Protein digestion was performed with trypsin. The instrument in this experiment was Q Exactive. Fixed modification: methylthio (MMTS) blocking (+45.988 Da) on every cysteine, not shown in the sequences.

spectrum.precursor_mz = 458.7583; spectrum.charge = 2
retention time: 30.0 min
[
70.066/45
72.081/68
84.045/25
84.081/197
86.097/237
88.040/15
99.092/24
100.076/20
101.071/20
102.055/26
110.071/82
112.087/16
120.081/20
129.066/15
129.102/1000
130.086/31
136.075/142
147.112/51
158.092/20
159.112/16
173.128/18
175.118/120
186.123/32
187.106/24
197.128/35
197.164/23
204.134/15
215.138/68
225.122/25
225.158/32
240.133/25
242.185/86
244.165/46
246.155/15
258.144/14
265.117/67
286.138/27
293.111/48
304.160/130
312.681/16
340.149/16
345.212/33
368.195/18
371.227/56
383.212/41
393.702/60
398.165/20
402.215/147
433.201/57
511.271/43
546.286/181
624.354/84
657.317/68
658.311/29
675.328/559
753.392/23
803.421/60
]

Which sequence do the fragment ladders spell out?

Precursor neutral mass is 915.502 Da (m/z 458.7583, charge state 2+).

Stepping through the y ions from the C-terminus, beginning from water plus a proton (19.018):
y1 175.118: +156.100 = R
y2 304.160: +129.042 = E
y3 433.201: +129.041 = E
y4 546.286: +113.085 = L/I
y5 675.328: +129.042 = E
y6 803.421: +128.093 = K
Intact peptide (MH+) less the final y ion: 113.09 = L/I

b series, reading in from the N-terminus, initial value a proton (1.007):
b2 242.185: +241.178 = possibly K + L/I
b3 371.227: +129.042 = E

The spectrum matches LKEIEER, whose calculated mass is 915.503 Da. Caveat: nothing in these steps tells L from I.

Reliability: 0.99
Interpreted peaks:
84.045  immonium E-H2O
84.081  immonium K-NH3
86.097  immonium L/I
102.055  immonium E
112.087  immonium R-NH3
158.092  y1-NH3
175.118  y1
225.158  b2-NH3
240.133  int. KE-H2O
242.185  b2
258.144  int. KE
304.160  y2
371.227  b3
393.702  y6-NH3(2+)
402.215  y6(2+)
433.201  y3
546.286  y4
657.317  y5-H2O
675.328  y5
803.421  y6